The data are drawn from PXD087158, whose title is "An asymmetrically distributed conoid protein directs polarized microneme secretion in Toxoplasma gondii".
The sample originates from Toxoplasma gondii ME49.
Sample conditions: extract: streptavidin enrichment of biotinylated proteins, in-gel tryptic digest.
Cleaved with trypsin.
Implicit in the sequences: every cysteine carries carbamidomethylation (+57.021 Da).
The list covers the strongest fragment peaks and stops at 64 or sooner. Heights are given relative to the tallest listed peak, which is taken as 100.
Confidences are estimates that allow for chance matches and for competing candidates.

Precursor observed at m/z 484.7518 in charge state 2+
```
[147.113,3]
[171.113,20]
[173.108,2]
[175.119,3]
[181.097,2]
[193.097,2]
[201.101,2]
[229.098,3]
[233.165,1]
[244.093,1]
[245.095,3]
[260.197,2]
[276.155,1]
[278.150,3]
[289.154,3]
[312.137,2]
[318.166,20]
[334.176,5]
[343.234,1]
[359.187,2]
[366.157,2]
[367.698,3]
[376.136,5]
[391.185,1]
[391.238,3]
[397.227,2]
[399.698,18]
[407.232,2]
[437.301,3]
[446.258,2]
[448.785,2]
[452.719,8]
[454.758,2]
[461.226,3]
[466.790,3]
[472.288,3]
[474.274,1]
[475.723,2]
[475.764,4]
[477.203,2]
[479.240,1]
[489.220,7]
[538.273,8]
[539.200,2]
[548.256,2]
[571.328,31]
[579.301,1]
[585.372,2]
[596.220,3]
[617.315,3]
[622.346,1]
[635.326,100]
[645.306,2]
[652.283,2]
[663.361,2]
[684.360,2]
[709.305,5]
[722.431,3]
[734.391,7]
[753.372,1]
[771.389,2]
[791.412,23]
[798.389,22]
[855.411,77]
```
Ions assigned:
147.113: y1+
260.197: y2+
407.232: y3+
538.273: y4+
635.326: y5+
318.166: y5++
798.389: y6+
399.698: y6++
855.411: y7+
171.113: b2+
334.176: b3+
709.305: b6+
343.234: y3-CH4SO+
474.274: y4-CH4SO+
571.328: y5-CH4SO+
734.391: y6-CH4SO+
367.698: y6-CH4SO++
391.185: y6-NH3++
791.412: y7-CH4SO+
645.306: b6-CH4SO+
376.136: internal-PMM(ox)
489.220: internal-PMM(ox)I
539.200: internal-YPMM(ox)
Rank 1: IGYPMM(ox)IK - 55%; IGYPM(ox)MIK - 45%
Protein's organism: Toxoplasma gondii | Observed mass: 967.489 Da